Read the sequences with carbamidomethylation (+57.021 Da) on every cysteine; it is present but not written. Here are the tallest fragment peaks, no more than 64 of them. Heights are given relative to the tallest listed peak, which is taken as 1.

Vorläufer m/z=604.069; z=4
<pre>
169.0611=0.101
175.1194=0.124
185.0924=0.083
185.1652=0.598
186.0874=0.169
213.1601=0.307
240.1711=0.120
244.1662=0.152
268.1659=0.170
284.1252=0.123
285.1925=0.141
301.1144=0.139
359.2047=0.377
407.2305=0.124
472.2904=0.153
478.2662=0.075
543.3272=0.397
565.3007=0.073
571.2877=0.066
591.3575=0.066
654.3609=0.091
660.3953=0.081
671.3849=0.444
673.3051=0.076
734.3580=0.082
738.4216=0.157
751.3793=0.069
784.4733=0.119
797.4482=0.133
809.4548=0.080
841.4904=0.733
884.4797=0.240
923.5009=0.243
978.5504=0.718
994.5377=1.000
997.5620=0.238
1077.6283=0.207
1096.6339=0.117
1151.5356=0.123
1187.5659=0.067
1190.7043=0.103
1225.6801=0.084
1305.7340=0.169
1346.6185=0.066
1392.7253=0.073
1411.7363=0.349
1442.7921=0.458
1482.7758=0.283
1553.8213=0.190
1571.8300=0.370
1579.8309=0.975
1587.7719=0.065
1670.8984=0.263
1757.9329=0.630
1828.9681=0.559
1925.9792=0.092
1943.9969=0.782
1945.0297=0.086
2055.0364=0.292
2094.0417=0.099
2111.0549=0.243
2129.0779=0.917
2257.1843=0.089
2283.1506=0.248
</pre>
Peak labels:
ion	m/z
y1	175.1194
y3	359.2047
y4	472.2904
y5	543.3272
y6	671.3849
y7	784.4733
y8	841.4904
y9	978.5504
y10	1077.6283
y11	1190.7043
y12	1305.7340
y13	1442.7921
y14	1571.8300
y15	1670.8984
y16	1757.9329
y17	1828.9681
y18	1943.9969
b19	2055.0364
y6-NH3	654.3609
y14-H2O	1553.8213
y18-H2O	1925.9792
int PS	185.0924
int IV-CO	185.1652
int IV	213.1601
Peptide matches:
1. (ac)-LKGEDASVEHDIVHGLQALPSR (prob. 45%)
2. LK(ac)GEDASVEHDIVHGLQALPSR (prob. 40%)
Protein: Glutamine--fructose-6-phosphate aminotransferase [isomerizing] (glmS, A0A330GIN1) | Protein's organism: Enterobacter cloacae | Precursor neutral mass: 2412.247 Da

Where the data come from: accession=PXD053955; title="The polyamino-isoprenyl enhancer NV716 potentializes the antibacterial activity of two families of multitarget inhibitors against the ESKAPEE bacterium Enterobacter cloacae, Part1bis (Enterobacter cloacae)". In terms of species, the sample is from Enterobacter cloacae. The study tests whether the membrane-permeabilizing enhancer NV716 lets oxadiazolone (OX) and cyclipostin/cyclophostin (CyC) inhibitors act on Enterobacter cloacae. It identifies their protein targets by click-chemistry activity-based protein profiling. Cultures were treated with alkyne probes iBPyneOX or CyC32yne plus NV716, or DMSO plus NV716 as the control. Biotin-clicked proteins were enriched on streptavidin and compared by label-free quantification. Recorded for this sample: strain: ATCC 23355; material: cell lysate; extract: streptavidin enrichment of click-labelled proteins. The peptides come from proteins digested with trypsin. Instrument of acquisition: Q Exactive Plus. Fragment m/z values are singly charged equivalents where a charge could be assigned, and as recorded otherwise.